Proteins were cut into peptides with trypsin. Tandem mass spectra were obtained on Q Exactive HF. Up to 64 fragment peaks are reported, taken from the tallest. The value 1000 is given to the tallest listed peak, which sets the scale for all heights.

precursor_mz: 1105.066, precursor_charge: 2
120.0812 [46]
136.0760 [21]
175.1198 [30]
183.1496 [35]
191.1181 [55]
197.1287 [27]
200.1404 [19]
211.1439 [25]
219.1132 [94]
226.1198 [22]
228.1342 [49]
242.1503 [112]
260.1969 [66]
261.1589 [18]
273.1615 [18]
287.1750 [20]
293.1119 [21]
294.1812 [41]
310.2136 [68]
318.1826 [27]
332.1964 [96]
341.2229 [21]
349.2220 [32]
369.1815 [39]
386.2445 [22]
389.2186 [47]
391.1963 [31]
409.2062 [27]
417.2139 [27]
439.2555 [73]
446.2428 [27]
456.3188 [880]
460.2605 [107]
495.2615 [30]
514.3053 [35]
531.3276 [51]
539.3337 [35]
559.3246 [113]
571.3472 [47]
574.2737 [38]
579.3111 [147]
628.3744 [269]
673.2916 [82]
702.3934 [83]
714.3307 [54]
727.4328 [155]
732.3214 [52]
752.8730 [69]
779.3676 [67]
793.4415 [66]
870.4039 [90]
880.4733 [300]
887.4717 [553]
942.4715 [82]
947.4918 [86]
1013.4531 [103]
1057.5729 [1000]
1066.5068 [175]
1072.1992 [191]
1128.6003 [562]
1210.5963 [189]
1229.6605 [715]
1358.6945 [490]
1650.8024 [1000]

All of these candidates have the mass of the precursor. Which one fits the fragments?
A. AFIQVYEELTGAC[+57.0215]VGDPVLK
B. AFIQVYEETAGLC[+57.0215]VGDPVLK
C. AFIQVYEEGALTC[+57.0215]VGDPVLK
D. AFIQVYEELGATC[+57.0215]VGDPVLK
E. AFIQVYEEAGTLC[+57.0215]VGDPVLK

B; AFIQVYEETAGLC[+57.0215]VGDPVLK.

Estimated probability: 99%
What each peak is:
| m/z | ion |
|---|---|
| 120.0812 | immonium F |
| 136.0760 | immonium Y |
| 191.1181 | a2 |
| 197.1287 | int(PV) |
| 200.1404 | int(QV-28) |
| 219.1132 | b2 |
| 228.1342 | int(QV) |
| 242.1503 | int(IQ) |
| 260.1969 | y2 |
| 261.1589 | int(FI) |
| 293.1119 | int(YE) |
| 310.2136 | int(PVL) |
| 332.1964 | b3 |
| 389.2186 | int(FIQ) |
| 391.1963 | int(QVY) |
| 456.3188 | y4 |
| 460.2605 | b4 |
| 531.3276 | a5 |
| 559.3246 | b5 |
| 571.3472 | y5 |
| 628.3744 | y6 |
| 727.4328 | y7 |
| 887.4717 | y8 |
| 1057.5729 | y10 |
| 1128.6003 | y11 |
| 1229.6605 | y12 |
| 1358.6945 | y13 |
| 1650.8024 | y15 |